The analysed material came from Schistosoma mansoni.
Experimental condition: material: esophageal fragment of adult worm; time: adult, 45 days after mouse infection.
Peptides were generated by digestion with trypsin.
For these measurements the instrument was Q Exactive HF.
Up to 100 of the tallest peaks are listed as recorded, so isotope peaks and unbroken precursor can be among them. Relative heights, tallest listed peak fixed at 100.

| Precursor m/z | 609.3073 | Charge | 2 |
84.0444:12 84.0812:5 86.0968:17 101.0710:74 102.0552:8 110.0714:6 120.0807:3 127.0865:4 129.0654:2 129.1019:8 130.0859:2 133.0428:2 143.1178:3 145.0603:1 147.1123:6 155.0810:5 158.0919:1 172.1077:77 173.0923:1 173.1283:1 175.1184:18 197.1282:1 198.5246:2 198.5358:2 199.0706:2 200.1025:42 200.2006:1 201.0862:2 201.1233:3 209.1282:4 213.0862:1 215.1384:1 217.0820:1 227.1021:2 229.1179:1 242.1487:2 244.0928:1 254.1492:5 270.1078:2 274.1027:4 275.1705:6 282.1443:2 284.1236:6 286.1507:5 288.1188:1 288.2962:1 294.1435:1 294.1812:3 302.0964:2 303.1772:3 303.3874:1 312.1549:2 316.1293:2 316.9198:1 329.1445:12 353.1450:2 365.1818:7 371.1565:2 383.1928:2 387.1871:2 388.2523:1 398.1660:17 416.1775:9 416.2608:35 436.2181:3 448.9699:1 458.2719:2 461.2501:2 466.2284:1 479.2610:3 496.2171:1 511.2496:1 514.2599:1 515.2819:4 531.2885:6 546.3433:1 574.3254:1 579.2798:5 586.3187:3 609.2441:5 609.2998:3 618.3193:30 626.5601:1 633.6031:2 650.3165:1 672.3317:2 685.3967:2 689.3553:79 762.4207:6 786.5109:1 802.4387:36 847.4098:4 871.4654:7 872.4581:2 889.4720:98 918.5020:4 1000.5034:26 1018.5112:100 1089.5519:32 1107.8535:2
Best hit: [Carbamidomethyl]-AAESLASDLQR (85%)
PTMs: carbamidomethylation on the N-terminus | Elemental formula: C49H84N16O20 | Mass error: -3.9 ppm | Backbone bonds with an ion: 10 of 10 | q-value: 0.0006 | Residues the ladder does not order: none
Peak labels: imm(E-H2O) at 84.0444 | imm(L/I) at 86.0968 | a1 at 101.0710 | imm(E) at 102.0552 | b1 at 129.0654 | y1-NH3 at 158.0919 | a2 at 172.1077 | AE-CO internal at 173.0923 | SL-CO internal at 173.1283 | y1 at 175.1184 | ES-H2O internal at 199.0706 | b2 at 200.1025 | AE internal at 201.0862 | SL internal at 201.1233 | ES internal at 217.0820 | DL internal at 229.1179 | LQ internal at 242.1487 | AES-H2O internal at 270.1078 | ASD internal at 274.1027 | y2-NH3 at 286.1507 | AES internal at 288.1188 | y2 at 303.1772 | b3 at 329.1445 | LASD internal at 387.1871 | b4-H2O at 398.1660 | b4 at 416.1775 | y3 at 416.2608 | b5-H2O at 511.2496 | y4-NH3 at 514.2599 | y4 at 531.2885 | y5 at 618.3193 | y6-NH3 at 672.3317 | y6 at 689.3553 | y7 at 802.4387 | y8-H2O at 871.4654 | y8 at 889.4720 | y9-H2O at 1000.5034 | y9 at 1018.5112 | y10 at 1089.5519